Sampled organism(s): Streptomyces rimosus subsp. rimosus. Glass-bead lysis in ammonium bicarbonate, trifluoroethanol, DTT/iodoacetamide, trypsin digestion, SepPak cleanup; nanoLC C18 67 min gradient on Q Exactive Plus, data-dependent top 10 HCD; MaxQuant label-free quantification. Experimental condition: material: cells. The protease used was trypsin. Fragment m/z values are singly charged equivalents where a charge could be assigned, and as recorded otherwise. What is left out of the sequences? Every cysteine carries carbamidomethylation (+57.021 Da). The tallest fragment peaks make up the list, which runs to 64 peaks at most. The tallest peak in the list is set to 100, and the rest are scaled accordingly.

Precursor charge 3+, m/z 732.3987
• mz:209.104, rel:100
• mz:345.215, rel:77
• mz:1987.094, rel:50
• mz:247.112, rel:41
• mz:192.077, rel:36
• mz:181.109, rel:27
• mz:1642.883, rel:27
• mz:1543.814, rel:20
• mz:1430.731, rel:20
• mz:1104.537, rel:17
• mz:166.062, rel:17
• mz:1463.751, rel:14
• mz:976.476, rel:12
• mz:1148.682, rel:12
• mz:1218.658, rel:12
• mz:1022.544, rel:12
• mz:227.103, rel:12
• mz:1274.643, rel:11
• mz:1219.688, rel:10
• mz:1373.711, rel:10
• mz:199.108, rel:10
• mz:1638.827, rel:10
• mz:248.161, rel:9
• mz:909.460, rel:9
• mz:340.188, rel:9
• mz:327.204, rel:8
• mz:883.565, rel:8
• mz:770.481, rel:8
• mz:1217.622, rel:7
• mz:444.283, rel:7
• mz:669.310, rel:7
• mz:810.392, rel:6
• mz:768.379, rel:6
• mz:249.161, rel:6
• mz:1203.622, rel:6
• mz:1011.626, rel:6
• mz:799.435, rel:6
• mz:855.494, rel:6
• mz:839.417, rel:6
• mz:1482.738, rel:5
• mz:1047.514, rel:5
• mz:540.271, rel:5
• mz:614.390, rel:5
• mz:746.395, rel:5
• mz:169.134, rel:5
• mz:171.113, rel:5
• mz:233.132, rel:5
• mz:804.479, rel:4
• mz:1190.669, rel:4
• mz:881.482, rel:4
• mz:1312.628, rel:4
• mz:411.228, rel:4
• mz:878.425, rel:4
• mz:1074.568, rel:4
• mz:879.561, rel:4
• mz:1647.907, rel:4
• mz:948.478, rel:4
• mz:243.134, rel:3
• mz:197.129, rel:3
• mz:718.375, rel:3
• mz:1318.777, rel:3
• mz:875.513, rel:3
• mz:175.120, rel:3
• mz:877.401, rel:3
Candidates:
1. AHPELAEEVAHQLGVGLVPTK, 99%
Modified residues: none
Chemical formula: C98H159N27O30
Theoretical neutral mass: 2194.1746 Da
Error: -0.2 ppm
Explained intensity: 55%
Cleavages seen: 14 of 20
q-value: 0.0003
Residues whose order the peaks leave open: A1-H2, P3-L5, A6-E8, T20-K21
Labelled peaks:
m/z 248.161: y2
m/z 345.215: y3
m/z 444.283: y4
m/z 614.390: y6
m/z 770.481: y8
m/z 883.565: y9
m/z 1011.626: y10
m/z 1148.682: y11
m/z 1318.777: y13
m/z 1647.907: y16
m/z 1987.094: y19
m/z 209.104: b2
m/z 877.401: b8
m/z 976.476: b9
m/z 1047.514: b10
m/z 1312.628: b12
m/z 1482.738: b14
m/z 1638.827: b16
m/z 327.204: y3-H2O
m/z 181.109: a2
m/z 948.478: a9
m/z 169.134: int VP-CO
m/z 171.113: int VA
m/z 197.129: int VP
m/z 199.108: int PT
m/z 227.103: int PE
m/z 243.134: int EL
m/z 340.188: int PEL
m/z 411.228: int PELA
m/z 540.271: int PELAE
m/z 669.310: int PELAEE